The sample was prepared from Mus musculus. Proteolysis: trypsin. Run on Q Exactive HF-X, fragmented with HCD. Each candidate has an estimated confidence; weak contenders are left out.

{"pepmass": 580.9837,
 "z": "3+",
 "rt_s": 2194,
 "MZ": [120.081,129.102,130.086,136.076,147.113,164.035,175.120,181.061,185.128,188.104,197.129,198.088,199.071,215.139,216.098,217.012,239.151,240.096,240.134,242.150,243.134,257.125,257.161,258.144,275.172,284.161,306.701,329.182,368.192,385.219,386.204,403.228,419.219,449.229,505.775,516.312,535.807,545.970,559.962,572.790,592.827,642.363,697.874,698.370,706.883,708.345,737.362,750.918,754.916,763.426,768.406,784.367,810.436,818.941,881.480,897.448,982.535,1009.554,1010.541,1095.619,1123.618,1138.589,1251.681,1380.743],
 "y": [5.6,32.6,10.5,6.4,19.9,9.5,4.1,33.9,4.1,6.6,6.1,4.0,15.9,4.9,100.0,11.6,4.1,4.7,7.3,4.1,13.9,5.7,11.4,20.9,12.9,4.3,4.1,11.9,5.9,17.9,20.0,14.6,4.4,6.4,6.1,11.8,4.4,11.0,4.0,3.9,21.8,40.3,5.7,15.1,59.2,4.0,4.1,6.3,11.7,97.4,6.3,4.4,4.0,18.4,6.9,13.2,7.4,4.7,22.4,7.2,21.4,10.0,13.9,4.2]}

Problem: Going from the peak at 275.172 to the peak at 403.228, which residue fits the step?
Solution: The gap comes to 128.056. The residue that fits is glutamine (Q), residue mass 128.059.

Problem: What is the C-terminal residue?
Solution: K (lysine).

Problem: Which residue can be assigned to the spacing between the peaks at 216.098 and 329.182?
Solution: The match is leucine or isoleucine (L/I): gap 113.084, residue mass 113.084.

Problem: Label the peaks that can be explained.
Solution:
mz,ion
147.113,y1
275.172,y2
403.228,y3
516.312,y4
535.807,y9++
592.827,y10++
642.363,y11++
706.883,y12++
763.426,y13++
216.098,b2
329.182,b3
129.102,y1-H2O
130.086,y1-NH3
257.161,y2-H2O
258.144,y2-NH3
385.219,y3-H2O
386.204,y3-NH3
697.874,y12-H2O++
698.370,y12-NH3++
754.916,y13-NH3++
818.941,y14-NH3++
198.088,b2-H2O
199.071,b2-NH3
188.104,a2
215.139,internal LE-CO
242.150,internal QL
243.134,internal LE
257.125,internal QQ

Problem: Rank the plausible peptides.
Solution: SQLEVNGRNNLIQQK (99%)

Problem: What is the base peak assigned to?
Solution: It is b2 at m/z 216.098: the first 2 residues (SQ), charge 1+.

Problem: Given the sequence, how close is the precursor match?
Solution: Against the calculated m/z of 580.9832, the error is +0.8 ppm.

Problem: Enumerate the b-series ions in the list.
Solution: b2 and b3.

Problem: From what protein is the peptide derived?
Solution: Muscleblind-like protein 3 (Mbnl3, Q8R003), residues 78 to 92.